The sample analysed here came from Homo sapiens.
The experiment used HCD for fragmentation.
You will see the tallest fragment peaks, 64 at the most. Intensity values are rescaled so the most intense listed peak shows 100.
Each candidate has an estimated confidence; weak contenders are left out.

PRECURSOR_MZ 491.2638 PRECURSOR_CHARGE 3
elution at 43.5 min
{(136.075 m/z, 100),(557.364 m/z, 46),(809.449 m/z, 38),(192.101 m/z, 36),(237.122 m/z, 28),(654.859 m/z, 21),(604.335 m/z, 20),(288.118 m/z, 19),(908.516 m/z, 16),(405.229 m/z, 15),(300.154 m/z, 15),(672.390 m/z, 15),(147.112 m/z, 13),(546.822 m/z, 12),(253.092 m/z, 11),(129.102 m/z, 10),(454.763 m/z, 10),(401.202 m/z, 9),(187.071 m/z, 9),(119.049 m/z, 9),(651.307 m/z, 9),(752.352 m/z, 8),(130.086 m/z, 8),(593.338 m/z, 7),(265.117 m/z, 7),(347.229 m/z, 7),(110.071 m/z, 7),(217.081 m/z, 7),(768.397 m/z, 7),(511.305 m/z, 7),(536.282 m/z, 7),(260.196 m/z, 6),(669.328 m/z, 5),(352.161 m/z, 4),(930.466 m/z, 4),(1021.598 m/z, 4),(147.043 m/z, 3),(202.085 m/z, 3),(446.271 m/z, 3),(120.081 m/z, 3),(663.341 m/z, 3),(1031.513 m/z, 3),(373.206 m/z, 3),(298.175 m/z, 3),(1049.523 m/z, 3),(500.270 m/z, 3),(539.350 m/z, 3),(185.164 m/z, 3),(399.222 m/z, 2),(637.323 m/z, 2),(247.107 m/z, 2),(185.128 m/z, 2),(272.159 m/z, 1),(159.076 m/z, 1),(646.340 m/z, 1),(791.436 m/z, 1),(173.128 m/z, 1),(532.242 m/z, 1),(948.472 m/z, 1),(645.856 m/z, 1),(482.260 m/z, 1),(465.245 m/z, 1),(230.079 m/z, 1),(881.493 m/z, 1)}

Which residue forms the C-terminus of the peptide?
Lysine, written K.

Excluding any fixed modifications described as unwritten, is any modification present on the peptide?
Negative.

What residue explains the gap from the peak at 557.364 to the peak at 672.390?
Spacing 115.026 -> aspartate (D), residue mass 115.027.

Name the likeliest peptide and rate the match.
1) YTDALVHDPLSLK (99%)

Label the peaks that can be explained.
136.075 is immonium Y | 557.364 is y5+ | 809.449 is y7+ | 237.122 is a2+ | 654.859 is y12++ | 604.335 is y11++ | 288.118 is int TDA | 908.516 is y8+ | 405.229 is y7++ | 300.154 is int DAL | 672.390 is y6+ | 147.112 is y1+ | 546.822 is y10++ | 253.092 is int HD | 129.102 is y1-H2O+ | 454.763 is y8++ | 401.202 is int TDAL | 187.071 is int DA | 130.086 is y1-NH3+ | 265.117 is b2+ | 347.229 is y3+ | 110.071 is immonium H | 217.081 is int TD | 511.305 is y9++ | 260.196 is y2+ | 352.161 is int VHD | 1021.598 is y9+ | 298.175 is int PLS | 539.350 is y5-H2O+ | 399.222 is int DALV | 247.107 is b2-H2O+ | 185.128 is int AL | 159.076 is int DA-CO | 646.340 is y12-NH3++ | 791.436 is y7-H2O+ | 645.856 is y12-H2O++ | 465.245 is int LVHD

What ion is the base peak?
m/z 136.075 is labelled immonium Y, which refers to the immonium ion of tyrosine.

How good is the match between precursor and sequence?
The error is -1.5 ppm, given a calculated m/z of 491.2646.

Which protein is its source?
2-amino-3-carboxymuconate-6-semialdehyde decarboxylase (ACMSD, Q8TDX5), residues 263 to 275.

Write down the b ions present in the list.
b2.